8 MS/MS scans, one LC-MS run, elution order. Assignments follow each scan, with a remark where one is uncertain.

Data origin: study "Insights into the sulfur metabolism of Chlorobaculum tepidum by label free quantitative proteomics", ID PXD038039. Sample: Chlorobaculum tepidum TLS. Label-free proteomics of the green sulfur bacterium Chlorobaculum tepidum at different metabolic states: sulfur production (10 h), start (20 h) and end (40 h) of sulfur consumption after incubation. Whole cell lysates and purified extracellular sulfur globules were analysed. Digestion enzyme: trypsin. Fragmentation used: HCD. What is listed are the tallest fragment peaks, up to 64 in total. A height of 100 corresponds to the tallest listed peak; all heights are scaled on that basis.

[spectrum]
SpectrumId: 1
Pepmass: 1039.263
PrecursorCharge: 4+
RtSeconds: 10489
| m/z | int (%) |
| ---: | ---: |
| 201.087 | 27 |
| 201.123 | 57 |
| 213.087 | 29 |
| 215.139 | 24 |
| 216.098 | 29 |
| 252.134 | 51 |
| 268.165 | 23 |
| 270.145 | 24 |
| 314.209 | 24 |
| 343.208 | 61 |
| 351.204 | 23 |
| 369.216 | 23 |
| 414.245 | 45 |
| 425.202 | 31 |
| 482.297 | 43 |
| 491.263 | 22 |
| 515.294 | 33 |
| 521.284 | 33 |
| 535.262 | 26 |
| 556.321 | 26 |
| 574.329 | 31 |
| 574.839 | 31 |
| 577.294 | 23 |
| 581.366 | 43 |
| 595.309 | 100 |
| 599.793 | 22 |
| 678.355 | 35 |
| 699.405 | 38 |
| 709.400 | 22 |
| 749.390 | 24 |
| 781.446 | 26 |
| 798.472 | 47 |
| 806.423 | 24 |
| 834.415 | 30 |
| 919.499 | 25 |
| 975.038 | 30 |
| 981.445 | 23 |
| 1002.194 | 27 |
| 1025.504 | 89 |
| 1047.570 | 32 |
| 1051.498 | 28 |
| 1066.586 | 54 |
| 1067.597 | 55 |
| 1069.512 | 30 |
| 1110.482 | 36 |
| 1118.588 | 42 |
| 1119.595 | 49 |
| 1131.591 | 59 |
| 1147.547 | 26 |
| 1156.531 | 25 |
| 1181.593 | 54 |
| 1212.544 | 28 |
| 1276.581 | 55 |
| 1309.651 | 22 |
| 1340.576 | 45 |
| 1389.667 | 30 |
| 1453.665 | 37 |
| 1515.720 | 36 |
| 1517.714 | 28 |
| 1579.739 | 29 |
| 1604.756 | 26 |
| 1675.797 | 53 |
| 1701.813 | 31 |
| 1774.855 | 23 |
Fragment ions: 343.208 (y3 +PAR) | 414.245 (y4 +A) | 515.294 (y5 +T) | 678.355 (y6 +Y) | 919.499 (y8 +LQ) | 1118.588 (y10 +AQ) | 1675.797 (y15-17) | 1119.595 (y10 13C)
Call: LAPPPAQASGGGFTLQFGSFDSITNAEQM(+15.99)VAQLQYTAPAR (prob. 0.60)
Observed mass: 4153.023 Da

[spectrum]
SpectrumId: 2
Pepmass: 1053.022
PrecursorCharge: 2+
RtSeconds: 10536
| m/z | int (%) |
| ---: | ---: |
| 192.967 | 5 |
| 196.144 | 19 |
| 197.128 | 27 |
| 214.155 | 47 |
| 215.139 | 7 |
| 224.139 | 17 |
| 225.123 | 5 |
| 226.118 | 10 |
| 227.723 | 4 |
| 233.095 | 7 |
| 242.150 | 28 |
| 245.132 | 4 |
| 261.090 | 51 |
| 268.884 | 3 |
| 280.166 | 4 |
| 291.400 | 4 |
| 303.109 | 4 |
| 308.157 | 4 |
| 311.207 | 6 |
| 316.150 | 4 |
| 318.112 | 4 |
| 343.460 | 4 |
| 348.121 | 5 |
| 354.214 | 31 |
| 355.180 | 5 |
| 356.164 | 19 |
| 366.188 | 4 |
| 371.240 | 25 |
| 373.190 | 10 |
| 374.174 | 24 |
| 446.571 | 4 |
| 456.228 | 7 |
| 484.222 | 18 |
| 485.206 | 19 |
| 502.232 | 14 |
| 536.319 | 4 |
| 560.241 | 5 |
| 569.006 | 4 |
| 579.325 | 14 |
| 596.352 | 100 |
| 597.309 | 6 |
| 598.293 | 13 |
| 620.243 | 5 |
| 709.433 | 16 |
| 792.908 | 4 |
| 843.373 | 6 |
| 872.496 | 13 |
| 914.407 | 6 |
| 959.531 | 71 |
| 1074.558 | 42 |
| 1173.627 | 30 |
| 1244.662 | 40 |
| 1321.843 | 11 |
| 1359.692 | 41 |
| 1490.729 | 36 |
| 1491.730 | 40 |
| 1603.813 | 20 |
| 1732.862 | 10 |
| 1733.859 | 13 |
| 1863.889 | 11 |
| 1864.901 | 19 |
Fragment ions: 371.240 (y3 +PVR) | 596.352 (y5 +PQ) | 709.433 (y6 +I) | 872.496 (y7 +Y) | 959.531 (y8 +S) | 1074.558 (y9 +D) | 1173.627 (y10 +V) | 1244.662 (y11 +A) | 1359.692 (y12 +D) | 1490.729 (y13 +M) | 1603.813 (y14 +L) | 1732.862 (y15 +E) | 1863.889 (y16 +M) | 242.150 (b2 +QI) | 373.190 (b3 +M) | 502.232 (b4 +E) | 354.214 (y3-17) | 579.325 (y5-17) | 224.139 (b2-18) | 225.123 (b2-17) | 355.180 (b3-18) | 356.164 (b3-17) | 484.222 (b4-18) | 485.206 (b4-17) | 597.309 (b5-18) | 598.293 (b5-17) | 843.373 (b7-18) | 914.407 (b8-18) | 214.155 (a2) | 197.128 (internal PV) | 226.118 (internal PQ) | 233.095 (internal ME-28) | 245.132 (internal IM) | 261.090 (internal ME) | 318.112 (internal MDA) | 374.174 (internal IME) | 1491.730 (y13 13C) | 1733.859 (y15 13C) | 1864.901 (y16 13C)
Call: QIMELMDAVDSYIPQPVR (prob. 0.99)
Elemental formula: C92H149N23O29S2; Calculated monoisotopic mass: 2104.0333 Da; Intensity explained: 88%; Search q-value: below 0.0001; Source protein: Elongation factor Tu (tuf, Q8KAH0); Observed mass: 2104.029 Da

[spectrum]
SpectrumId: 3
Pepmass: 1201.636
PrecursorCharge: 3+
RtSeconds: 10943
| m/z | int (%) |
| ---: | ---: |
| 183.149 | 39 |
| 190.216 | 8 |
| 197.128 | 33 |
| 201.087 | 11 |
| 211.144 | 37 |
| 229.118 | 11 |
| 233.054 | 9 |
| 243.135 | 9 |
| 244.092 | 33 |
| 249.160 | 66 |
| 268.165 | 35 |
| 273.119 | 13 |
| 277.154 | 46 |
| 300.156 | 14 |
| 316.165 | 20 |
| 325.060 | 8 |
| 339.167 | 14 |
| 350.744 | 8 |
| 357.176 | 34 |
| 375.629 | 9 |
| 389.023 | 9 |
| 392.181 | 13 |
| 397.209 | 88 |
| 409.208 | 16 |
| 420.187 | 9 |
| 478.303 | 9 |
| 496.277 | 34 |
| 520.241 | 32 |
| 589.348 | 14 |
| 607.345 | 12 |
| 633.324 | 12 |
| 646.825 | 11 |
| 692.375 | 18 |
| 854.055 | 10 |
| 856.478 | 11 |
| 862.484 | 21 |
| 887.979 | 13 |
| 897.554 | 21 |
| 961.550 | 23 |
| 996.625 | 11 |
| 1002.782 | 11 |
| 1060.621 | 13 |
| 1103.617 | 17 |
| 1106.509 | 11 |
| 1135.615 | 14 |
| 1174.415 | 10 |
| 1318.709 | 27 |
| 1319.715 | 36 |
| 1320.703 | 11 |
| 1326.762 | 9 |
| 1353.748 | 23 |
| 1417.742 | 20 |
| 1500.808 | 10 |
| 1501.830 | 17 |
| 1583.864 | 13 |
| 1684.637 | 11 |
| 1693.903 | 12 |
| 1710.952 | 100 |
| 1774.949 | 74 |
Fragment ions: 692.375 (y5) | 862.484 (y7 +GL) | 961.550 (y8 +V) | 1060.621 (y9 +V) | 1417.742 (y12 +NNE) | 1774.949 (y15 +PLF) | 887.979 (y15^2) | 1135.615 (y20^2) | 277.154 (b2 +YI) | 392.181 (b3 +D) | 520.241 (b4 +Q) | 633.324 (b5 +I) | 897.554 (y8-64) | 996.625 (y9-64) | 1353.748 (y12-64) | 1500.808 (y13-64) | 1710.952 (y15-64) | 1103.617 (y20-64^2) | 1106.509 (b10-17) | 249.160 (a2) | 268.165 (internal PVA) | 273.119 (internal NSA) | 300.156 (internal VAE) | 316.165 (internal FAP) | 357.176 (internal IDQ) | 397.209 (internal PVAE) | 420.187 (internal NSAF) | 478.303 (internal PIPVA) | 496.277 (internal PVAEV) | 607.345 (internal PIPVAE)
Call: YIDQINSAFAPIPVAEVPLFNNEVVGLEM(+15.99)LRK (prob. 0.90)
Elemental formula: C165H260N40O48S; Calculated monoisotopic mass: 3601.8854 Da; Intensity explained: 64%; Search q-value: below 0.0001; Source protein: arsenite-transporting ATPase (CT0980, Q8KDR5); Observed mass: 3601.886 Da

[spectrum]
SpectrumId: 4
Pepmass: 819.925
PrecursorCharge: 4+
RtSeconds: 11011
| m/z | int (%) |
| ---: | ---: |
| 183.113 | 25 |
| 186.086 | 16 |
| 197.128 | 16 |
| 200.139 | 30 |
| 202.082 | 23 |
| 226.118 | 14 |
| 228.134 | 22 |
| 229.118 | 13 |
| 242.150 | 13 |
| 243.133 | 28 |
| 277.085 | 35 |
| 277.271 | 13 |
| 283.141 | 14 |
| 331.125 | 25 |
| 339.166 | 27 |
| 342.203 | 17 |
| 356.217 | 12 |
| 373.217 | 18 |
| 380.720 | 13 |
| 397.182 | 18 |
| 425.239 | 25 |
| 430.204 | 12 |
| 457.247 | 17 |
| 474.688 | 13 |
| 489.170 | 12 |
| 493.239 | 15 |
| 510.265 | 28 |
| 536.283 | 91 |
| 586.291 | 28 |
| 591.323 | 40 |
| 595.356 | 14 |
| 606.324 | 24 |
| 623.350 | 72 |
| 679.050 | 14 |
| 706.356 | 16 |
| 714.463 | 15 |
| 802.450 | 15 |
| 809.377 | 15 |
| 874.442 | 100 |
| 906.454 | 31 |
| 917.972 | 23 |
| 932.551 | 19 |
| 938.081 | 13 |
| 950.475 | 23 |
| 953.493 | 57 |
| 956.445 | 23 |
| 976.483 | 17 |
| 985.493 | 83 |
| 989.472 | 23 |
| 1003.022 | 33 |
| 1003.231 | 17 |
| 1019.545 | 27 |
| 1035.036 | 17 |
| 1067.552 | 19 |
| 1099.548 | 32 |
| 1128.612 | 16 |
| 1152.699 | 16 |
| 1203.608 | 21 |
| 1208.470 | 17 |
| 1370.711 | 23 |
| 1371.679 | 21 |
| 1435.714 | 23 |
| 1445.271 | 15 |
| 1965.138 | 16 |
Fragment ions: 373.217 (y3 +PTR) | 536.283 (y4 +Y) | 809.377 (y7 +GTD) | 956.445 (y8 +F) | 906.454 (y16^2) | 985.493 (y18^2 +AS) | 1035.036 (y19^2 +V) | 1099.548 (y20^2 +E) | 283.141 (b3 +NPA) | 397.182 (b4 +N) | 510.265 (b5 +L) | 623.350 (b6 +L) | 932.551 (b9 +PVI) | 1435.714 (y13-64) | 953.493 (y18-64^2) | 976.483 (y18-18^2) | 1067.552 (y20-64^2) | 493.239 (b5-17) | 606.324 (b6-17) | 802.450 (b8-17) | 1003.022 (b19-17^2) | 595.356 (a6) | 457.247 (internal PVIM(+15.99)) | 586.291 (internal PVIM(+15.99)E)
Call: NPANLLPVIM(+15.99)EVASGVRPM(+15.99)LSVFGTDYPTR (prob. 0.90)
Elemental formula: C145H234N38O44S2; Calculated monoisotopic mass: 3275.6683 Da; Intensity explained: 46%; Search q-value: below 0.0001; Source protein: UDP-glucose 4-epimerase (galE, Q8KGE4); Observed mass: 3275.671 Da

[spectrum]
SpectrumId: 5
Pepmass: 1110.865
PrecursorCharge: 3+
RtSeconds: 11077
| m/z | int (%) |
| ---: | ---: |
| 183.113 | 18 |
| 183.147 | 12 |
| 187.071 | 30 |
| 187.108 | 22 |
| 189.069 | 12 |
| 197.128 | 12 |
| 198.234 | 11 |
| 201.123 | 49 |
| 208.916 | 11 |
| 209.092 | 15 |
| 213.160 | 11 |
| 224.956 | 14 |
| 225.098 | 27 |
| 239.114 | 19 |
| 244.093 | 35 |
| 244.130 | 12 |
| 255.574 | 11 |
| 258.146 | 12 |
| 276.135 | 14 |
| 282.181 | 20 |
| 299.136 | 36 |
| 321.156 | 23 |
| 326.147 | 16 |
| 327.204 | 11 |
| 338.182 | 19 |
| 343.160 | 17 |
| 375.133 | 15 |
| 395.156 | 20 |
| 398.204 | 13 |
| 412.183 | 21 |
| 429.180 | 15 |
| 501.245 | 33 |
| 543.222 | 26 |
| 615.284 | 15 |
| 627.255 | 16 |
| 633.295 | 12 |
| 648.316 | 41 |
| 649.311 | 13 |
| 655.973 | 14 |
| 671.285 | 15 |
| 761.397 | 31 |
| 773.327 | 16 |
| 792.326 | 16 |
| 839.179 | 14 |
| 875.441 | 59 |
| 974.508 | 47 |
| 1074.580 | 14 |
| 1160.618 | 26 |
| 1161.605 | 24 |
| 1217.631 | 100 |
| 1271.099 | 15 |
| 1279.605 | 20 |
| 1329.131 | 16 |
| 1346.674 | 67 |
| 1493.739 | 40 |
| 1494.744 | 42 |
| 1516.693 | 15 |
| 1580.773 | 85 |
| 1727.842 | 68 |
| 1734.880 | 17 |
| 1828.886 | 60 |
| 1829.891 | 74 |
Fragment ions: 338.182 (y2 +YR) | 501.245 (y3 +Y) | 648.316 (y4 +F) | 761.397 (y5 +L) | 875.441 (y6 +N) | 974.508 (y7 +V) | 1160.618 (y9 +SV) | 1217.631 (y10 +G) | 1346.674 (y11 +E) | 1493.739 (y12 +F) | 1580.773 (y13 +S) | 1727.842 (y14 +F) | 1828.886 (y15 +T) | 1279.605 (y22^2) | 1329.131 (y23^2 +V) | 201.123 (b2 +IS) | 321.156 (y2-17) | 1271.099 (y22-17^2) | 183.113 (b2-18) | 282.181 (b3-18) | 187.071 (internal GE) | 187.108 (internal SV) | 189.069 (internal GM) | 225.098 (internal SH) | 239.114 (internal HT) | 244.093 (internal GEG) | 244.130 (internal SVG) | 326.147 (internal SHT) | 327.204 (internal VNL) | 343.160 (internal VGEG) | 375.133 (internal GEGM) | 1494.744 (y12 13C) | 1829.891 (y15 13C)
Call: ISVGEGMVSVGDFSHTFSFEGSVVNLFYYR (prob. 0.99)
Elemental formula: C153H220N36O46S; Calculated monoisotopic mass: 3329.5703 Da; Intensity explained: 72%; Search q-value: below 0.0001; Source protein: Bacteriochlorophyll a protein (fmoA, Q46393); Observed mass: 3329.573 Da

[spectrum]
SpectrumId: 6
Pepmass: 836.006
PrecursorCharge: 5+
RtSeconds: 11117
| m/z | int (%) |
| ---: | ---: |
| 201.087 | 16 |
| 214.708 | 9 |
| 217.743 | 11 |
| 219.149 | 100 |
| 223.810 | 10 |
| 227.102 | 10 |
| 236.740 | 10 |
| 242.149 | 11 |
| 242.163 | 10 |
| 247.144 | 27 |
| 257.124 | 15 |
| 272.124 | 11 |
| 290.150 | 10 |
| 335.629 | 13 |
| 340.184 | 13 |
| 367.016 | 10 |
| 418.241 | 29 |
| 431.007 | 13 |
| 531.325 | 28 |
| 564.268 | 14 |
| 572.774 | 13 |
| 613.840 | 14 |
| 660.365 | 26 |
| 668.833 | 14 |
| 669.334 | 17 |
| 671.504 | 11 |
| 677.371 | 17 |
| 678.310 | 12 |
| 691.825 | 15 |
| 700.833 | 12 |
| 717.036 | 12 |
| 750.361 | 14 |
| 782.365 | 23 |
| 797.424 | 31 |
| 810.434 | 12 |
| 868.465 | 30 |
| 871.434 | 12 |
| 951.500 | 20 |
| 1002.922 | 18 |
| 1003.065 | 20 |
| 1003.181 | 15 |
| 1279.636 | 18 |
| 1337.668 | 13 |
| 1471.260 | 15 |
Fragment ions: 418.241 (y4) | 531.325 (y5 +L) | 660.365 (y6 +E) | 797.424 (y7 +H) | 868.465 (y8 +A) | 572.774 (y10^2 +EM(+15.99)) | 700.833 (y14^2) | 782.365 (y15^2 +Y) | 247.144 (b2 +FV) | 564.268 (b5 +TTD) | 951.500 (y9-64) | 668.833 (y14-64^2) | 691.825 (y14-18^2) | 750.361 (y15-64^2) | 1279.636 (b12-18) | 219.149 (a2) | 201.087 (internal AE) | 242.149 (internal LQ) | 257.124 (internal QQ) | 272.124 (internal AAE) | 290.150 (internal FAA) | 669.334 (y14-64^2 13C)
Call: FVTTDPVSAHELHLLQQFFAAEMYGGAAEM(+15.99)AHELGVSR (prob. 0.85)
Elemental formula: C186H279N49O57S2; Calculated monoisotopic mass: 4174.9881 Da; Intensity explained: 64%; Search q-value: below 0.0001; Source protein: Exopolyphosphatase, putative (CT1713, Q8KBS0); Observed mass: 4174.994 Da

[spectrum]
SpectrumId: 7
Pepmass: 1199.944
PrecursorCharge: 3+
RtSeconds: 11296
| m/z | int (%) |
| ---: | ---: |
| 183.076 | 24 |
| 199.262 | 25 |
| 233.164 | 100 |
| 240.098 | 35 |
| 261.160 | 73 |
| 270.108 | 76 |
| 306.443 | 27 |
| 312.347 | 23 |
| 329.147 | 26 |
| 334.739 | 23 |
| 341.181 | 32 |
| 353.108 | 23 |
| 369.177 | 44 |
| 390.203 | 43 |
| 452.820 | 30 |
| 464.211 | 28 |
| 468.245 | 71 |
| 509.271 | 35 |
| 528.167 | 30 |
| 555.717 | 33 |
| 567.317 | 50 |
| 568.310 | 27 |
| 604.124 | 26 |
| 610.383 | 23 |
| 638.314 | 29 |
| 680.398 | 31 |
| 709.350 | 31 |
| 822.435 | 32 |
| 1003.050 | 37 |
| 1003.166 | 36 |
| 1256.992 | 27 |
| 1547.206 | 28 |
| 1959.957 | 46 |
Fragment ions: 509.271 (y4) | 638.314 (y5 +E) | 709.350 (y6 +A) | 822.435 (y7 +L) | 1959.957 (y18) | 261.160 (b2 +FI) | 390.203 (b3 +E) | 233.164 (a2) | 270.108 (internal PGD) | 329.147 (internal AEQ) | 369.177 (internal PGDV) | 468.245 (internal PGDVV) | 567.317 (internal PGDVVV)
Call: FIEAEQQPGDVVVLLSNGSFSGLKEMLAESFQK (prob. 0.60)
Observed mass: 3596.810 Da

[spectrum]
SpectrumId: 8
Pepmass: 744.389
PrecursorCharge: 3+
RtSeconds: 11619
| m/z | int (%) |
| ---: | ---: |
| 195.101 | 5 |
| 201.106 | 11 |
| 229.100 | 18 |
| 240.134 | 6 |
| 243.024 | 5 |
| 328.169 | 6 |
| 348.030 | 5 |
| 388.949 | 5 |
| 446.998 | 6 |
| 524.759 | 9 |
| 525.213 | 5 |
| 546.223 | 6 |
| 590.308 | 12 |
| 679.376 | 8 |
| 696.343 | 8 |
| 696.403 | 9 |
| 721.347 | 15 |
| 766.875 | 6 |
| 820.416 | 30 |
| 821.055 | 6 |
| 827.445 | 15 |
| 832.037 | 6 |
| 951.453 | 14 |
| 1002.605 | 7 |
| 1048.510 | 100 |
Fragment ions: 590.308 (y5) | 721.347 (y6 +M) | 820.416 (y7 +V) | 951.453 (y8 +M) | 1048.510 (y9 +P) | 524.759 (y9^2) | 696.403 (b7) | 827.445 (b8 +M) | 679.376 (b7-17) | 201.106 (internal PM-28) | 229.100 (internal PM) | 328.169 (internal VPM)
Call: LAGLLNNMVASVPMVMNAVMR (prob. 0.90)
Elemental formula: C95H167N27O26S4; Calculated monoisotopic mass: 2230.1458 Da; Intensity explained: 76%; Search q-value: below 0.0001; Source protein: Large ribosomal subunit protein uL10 (rplJ, Q8KG17); Observed mass: 2230.145 Da